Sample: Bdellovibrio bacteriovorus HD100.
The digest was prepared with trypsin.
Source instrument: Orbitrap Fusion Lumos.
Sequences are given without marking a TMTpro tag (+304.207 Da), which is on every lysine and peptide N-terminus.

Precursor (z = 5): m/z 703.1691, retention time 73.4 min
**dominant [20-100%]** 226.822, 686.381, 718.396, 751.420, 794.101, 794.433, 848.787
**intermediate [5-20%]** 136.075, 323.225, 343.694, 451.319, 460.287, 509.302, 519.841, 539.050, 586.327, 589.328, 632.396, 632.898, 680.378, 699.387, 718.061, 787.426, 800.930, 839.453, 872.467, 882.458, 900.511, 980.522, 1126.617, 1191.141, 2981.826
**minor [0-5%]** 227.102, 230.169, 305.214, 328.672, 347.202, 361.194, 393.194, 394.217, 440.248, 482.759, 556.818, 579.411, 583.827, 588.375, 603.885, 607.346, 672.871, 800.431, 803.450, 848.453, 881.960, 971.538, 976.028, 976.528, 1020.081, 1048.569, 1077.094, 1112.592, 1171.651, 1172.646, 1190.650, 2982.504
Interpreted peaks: imm(Y) 136.075, intact tag 305.214, y1 451.319, b2 509.302, y7^2 586.327, y2 588.375, y13^2 800.431, y13^2 13C 800.930, y14^2 881.960, y14^2 13C 882.458, y7 1171.651, y7 13C 1172.646
Hits:
1. GFM(+15.99)EVETPTLQPVYGGAAATPFTTHHK | 0.60
2. other | 0.40